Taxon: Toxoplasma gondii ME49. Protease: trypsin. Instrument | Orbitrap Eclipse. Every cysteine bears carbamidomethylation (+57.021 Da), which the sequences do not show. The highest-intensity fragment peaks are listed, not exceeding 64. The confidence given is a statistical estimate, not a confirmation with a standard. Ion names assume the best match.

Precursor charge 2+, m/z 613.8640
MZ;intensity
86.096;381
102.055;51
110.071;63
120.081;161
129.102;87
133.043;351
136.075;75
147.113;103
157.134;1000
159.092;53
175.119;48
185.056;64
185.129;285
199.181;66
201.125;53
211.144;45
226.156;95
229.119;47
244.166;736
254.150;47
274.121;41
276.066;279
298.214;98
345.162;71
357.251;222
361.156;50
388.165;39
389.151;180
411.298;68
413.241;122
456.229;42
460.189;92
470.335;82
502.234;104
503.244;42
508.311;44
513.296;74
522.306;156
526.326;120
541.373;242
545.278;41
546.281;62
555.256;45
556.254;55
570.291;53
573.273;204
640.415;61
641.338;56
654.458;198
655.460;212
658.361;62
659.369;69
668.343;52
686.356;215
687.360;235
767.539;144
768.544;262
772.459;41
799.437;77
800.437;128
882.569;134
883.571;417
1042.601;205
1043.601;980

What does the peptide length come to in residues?
Residues: 11.

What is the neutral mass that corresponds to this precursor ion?
1225.713 Da, from (m/z − 1.00728) × 2.

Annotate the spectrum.
imm. L/I (86.096) | y1-H2O (129.102) | imm. C(cam) (133.043) | y1 (147.113) | a2 (157.134) | b2 (185.129) | int. DL-CO (201.125) | int. LP (211.144) | y2-H2O (226.156) | int. DL (229.119) | y2 (244.166) | int. IC (274.121) | int. CD (276.066) | int. LLA (298.214) | b3 (345.162) | y3 (357.251) | int. ICD (389.151) | int. LLAL (411.298) | int. DLLA (413.241) | b4 (460.189) | y4 (470.335) | int. ICDL (502.234) | y9-NH3++ (513.296) | y5 (541.373) | a5 (545.278) | b5-H2O (555.256) | b5 (573.273) | y6 (654.458) | a6 (658.361) | b6-H2O (668.343) | b6 (686.356) | y7 (767.539) | y8 (882.569) | y9 (1042.601)

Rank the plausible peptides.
{"AICDLLALLPK": 0.99}

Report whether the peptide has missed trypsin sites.
No, none.